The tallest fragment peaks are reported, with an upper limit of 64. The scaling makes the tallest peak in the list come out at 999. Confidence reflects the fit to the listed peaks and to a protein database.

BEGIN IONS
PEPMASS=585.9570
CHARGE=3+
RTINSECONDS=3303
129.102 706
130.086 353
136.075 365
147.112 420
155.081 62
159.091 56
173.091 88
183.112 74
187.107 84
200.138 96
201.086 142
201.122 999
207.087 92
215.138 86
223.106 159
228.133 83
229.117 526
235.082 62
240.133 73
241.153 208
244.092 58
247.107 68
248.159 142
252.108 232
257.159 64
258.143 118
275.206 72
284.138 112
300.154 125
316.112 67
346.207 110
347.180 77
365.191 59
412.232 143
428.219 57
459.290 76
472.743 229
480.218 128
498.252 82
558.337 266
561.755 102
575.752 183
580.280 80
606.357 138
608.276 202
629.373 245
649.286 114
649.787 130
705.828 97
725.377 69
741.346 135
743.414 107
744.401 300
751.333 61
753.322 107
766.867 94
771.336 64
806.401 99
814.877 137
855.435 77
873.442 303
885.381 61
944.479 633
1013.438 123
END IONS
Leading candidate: HNLDQYNQHFLAQK - confident
Mods: none | Calculated monoisotopic mass: 1754.8489 Da | Mass error: +0.2 ppm | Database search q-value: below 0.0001 | Source protein: Signal transducer and activator of transcription (stat6, A0A671XTV0) | Protein positions: 490-503 | Protein's organism: Sparus aurata
Peak annotations:
147.112 y1
346.207 y3
459.290 y4
606.357 y5
743.414 y6
252.108 b2
365.191 b3
480.218 b4
608.276 b5
771.336 b6
885.381 b7
1013.438 b8
575.752 b9++
649.286 b10++
705.828 b11++
741.346 b12++
129.102 y1-H2O
130.086 y1-NH3
257.159 y2-H2O
258.143 y2-NH3
235.082 b2-NH3
347.180 b3-H2O
753.322 b6-H2O
580.280 precursor-NH3+++
136.075 immonium Y
649.787 b10++ 13C

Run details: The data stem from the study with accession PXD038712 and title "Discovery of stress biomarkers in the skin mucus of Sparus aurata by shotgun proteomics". Species sampled: Sparus aurata. Cleavage enzyme: trypsin. Instrument of acquisition: Q Exactive.